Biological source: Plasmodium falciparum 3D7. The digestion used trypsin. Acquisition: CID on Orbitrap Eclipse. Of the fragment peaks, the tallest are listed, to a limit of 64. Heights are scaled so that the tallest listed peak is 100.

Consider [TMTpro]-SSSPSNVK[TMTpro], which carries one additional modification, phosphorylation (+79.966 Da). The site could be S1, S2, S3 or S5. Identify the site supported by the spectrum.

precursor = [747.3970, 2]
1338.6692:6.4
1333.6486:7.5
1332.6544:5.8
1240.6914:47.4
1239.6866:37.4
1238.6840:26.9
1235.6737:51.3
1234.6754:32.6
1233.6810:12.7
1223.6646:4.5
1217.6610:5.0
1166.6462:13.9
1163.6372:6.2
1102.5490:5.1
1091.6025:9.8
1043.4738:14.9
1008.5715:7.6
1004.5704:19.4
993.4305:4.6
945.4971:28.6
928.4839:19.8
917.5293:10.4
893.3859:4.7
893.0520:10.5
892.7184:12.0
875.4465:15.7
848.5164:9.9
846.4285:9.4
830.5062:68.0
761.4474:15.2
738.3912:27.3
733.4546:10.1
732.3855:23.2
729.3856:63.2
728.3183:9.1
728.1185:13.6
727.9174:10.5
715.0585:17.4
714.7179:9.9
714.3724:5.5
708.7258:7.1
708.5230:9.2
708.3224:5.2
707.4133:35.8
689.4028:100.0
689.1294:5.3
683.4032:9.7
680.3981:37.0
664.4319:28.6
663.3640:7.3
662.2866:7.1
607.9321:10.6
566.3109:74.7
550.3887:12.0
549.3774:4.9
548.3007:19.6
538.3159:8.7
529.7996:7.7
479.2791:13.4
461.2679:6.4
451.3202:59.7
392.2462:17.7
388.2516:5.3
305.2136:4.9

Placement on S5 fits b3 at 566.3109, b4 at 663.3640 and y5 at 928.4839; placement on S3 does not. The fragment evidence, b2 at 479.2791, b3 at 566.3109 and y5 at 928.4839, agrees with S5 but not with S2. S5 fits b1 at 392.2462, b3 at 566.3109 and y5 at 928.4839; the alternative, S1, fails to. Assigned site S5: [TMTpro]-SSSPS[Phospho]NVK[TMTpro].

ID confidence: 0.99
Peak assignments: 451.3202 -> y1 +K[TMTpro], 550.3887 -> y2 +V, 664.4319 -> y3 +N, 928.4839 -> y5 +PS[Phospho], 1102.5490 -> y7 +SS, 392.2462 -> b1 +[TMTpro]-S, 479.2791 -> b2 +S, 566.3109 -> b3 +S, 663.3640 -> b4 +P, 1043.4738 -> b7 +S[Phospho]NV, 733.4546 -> y4-H3PO4, 830.5062 -> y5-H3PO4, 1004.5704 -> y7-H3PO4, 461.2679 -> b2-H2O, 548.3007 -> b3-H2O, 732.3855 -> b5-H3PO4, 846.4285 -> b6-H3PO4, 945.4971 -> b7-H3PO4, 538.3159 -> a3, 738.3912 -> p-H2O++, 305.2136 -> tag ion